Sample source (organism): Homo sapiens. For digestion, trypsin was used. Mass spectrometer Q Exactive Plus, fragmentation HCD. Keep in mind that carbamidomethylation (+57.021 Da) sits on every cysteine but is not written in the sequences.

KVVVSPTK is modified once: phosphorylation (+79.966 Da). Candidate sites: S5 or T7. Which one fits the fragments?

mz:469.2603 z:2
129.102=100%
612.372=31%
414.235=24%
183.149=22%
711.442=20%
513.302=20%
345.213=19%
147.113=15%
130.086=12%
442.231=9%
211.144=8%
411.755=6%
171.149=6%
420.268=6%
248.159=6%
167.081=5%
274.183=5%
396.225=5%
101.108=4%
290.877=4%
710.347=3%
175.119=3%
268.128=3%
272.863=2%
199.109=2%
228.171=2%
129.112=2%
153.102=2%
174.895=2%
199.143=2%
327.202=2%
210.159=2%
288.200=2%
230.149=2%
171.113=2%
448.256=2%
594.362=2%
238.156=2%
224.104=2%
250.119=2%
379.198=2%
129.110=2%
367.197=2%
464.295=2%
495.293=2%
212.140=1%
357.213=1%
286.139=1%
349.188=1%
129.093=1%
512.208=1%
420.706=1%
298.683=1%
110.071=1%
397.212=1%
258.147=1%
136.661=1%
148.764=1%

KVVVS(ph)PTK, modified at S5. Agreement with y2 at 248.159 and y3 at 345.213 is found for S5 but not for T7.

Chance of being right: 0.99
Peak labels:
- y1, 147.113
- y2, 248.159
- y3, 345.213
- y4, 512.208
- y6, 710.347
- b2, 228.171
- y1-H2O, 129.102
- y1-NH3, 130.086
- y2-H2O, 230.149
- y3-H2O, 327.202
- y4-H3PO4, 414.235
- y5-H3PO4, 513.302
- y6-H3PO4, 612.372
- y7-H3PO4, 711.442
- b2-H2O, 210.159
- b2-NH3, 211.144
- a1, 101.108
- precursor-H3PO4^2, 420.268
- internal-PT-CO, 171.113
- internal-VV-CO, 171.149
- internal-PT, 199.109
- internal-VV, 199.143